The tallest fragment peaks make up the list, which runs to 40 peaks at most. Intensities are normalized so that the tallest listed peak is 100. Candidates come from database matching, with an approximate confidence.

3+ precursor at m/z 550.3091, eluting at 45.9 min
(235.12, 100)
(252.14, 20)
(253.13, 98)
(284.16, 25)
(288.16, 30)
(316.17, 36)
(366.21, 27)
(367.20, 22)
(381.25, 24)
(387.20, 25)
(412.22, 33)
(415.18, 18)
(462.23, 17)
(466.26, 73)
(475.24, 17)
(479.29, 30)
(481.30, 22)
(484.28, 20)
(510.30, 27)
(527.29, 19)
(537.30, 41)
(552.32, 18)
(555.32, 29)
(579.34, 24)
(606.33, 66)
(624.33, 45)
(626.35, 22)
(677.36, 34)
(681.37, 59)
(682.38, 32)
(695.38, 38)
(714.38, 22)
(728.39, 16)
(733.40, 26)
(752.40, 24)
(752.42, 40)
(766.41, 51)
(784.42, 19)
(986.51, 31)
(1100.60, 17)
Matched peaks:
y2	253.13
y3	366.21
y4	479.29
y6	681.37
y7	752.42
b4	381.25
y2-H2O	235.12
AMAL internal	387.20
PVSTV internal	484.28
Hits: {"ALPVSTVASAAMALLPH": "90%"}
Mods: none
Formula: C74H125N19O21S
Theoretical neutral mass: 1647.9018 Da
Mass error: +2.2 ppm
Backbone bonds with an ion: 6 of 16
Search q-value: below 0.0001
Protein match: ADP-heptose--LPS heptosyltransferase (CCNA_01103, A0A0H3C7B3)
Protein's organism: Caulobacter vibrioides

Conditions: The sample was sourced from Caulobacter vibrioides NA1000. Experimental condition: strain: NA1000; material: whole cells. enzyme=trypsin. Instrument | timsTOF Pro.